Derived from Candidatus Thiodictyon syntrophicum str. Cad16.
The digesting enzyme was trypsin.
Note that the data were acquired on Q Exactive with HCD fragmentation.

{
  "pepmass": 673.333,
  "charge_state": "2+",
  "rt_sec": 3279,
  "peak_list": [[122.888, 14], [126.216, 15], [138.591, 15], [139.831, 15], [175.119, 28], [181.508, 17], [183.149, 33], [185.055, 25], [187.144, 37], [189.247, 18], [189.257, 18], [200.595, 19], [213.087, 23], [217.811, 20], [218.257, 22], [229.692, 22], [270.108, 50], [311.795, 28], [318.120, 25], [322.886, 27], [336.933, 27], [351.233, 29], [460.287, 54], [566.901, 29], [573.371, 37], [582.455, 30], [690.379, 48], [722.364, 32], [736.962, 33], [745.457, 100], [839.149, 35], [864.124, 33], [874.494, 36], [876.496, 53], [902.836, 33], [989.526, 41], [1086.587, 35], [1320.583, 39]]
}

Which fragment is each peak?
175.119 is y_1 +R, 460.287 is y_4 +TLA, 573.371 is y_5 +L, 745.457 is y_7 +TA, 874.494 is y_8 +E, 989.526 is y_9 +D, 1086.587 is y_10 +P, 185.055 is b_2-18, 270.108 is internal-GPD

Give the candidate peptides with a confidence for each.
1. DSGPDETALTLAR	99%